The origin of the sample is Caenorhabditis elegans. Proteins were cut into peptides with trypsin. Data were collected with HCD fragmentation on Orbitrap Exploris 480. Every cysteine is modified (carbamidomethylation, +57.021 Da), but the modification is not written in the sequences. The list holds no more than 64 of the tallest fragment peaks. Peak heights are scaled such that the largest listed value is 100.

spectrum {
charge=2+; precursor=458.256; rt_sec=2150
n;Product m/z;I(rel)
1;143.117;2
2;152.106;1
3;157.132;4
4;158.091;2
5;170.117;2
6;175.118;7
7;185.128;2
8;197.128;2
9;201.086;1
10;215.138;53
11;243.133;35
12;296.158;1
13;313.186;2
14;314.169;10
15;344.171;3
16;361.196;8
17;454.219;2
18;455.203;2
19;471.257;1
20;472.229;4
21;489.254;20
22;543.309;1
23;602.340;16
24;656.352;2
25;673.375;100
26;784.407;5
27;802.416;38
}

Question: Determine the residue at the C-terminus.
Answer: Arginine, i.e. R.

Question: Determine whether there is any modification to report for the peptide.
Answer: Modifications to report: none.

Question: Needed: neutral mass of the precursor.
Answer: The expression (m/z − 1.00728) × 2 evaluates to 914.497 Da.

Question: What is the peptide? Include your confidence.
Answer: {"LEAIQWR": "99%"}

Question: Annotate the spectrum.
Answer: 673.375 -> y5 | 215.138 -> a2 | 802.416 -> y6 | 243.133 -> b2 | 489.254 -> y3 | 602.340 -> y4 | 314.169 -> b3 | 361.196 -> y2 | 175.118 -> y1 | 784.407 -> y6-18 | 472.229 -> y3-17 | 157.132 -> AI-28 internal | 344.171 -> y2-17 | 185.128 -> AI internal | 313.186 -> AIQ internal | 656.352 -> y5-17 | 158.091 -> y1-17 | 201.086 -> EA internal | 296.158 -> b3-18